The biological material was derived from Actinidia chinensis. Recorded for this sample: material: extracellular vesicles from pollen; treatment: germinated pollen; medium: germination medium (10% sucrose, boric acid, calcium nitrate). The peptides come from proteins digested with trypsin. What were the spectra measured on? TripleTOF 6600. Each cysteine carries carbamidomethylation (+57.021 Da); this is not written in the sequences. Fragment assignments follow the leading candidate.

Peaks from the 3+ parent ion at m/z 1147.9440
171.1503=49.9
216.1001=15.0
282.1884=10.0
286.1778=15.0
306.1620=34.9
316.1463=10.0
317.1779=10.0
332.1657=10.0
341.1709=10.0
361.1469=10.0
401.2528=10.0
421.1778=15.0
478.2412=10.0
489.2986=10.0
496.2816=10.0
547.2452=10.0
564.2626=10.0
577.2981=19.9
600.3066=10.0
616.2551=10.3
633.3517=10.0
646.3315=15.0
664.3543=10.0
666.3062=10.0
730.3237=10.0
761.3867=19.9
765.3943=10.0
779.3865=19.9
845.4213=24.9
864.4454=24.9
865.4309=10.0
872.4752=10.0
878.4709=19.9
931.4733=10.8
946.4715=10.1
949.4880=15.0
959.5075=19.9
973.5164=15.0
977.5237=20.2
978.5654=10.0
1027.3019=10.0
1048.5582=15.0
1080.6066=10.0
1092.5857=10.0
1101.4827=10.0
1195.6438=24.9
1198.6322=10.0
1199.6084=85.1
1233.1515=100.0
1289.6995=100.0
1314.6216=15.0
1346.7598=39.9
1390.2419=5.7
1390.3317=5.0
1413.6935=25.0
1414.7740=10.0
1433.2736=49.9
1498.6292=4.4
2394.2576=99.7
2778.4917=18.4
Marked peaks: 306.1620: y2 +MR; 317.1779: y5 2+ +LVD; 845.4213: y7 +PD; 973.5164: y8 +K; 1199.6084: y10 +PE; 600.3066: y10 2+; 1314.6216: y11 +D; 1413.6935: y12 +V; 1092.5857: y20 2+; 2394.2576: y22 +PI; 1233.1515: y23 2+ +A; 1289.6995: y24 2+ +L; 2778.4917: y26 +SL; 1433.2736: y27 2+ +S; 286.1778: b3 +VVS; 577.2981: b5 +QY; 864.4454: b8 +SSL; 977.5237: b9 +L; 1048.5582: b10 +A; 646.3315: b6-H2O; 959.5075: b9-H2O; 171.1503: a2; 216.1001: internal SQ
Proposed peptides:
1) VVSQYSSLLAPIAVDSVLSVVDPEKPDLVDMR	90%
Mods: none | Elemental formula: C153H253N37O50S | Precursor error: -0.3 ppm | Explained intensity: 64% | From protein: T-complex protein 1 subunit delta (CEY00_Acc29273, A0A2R6PCL6) | Location: 170-201 | Precursor neutral mass: 3440.810 Da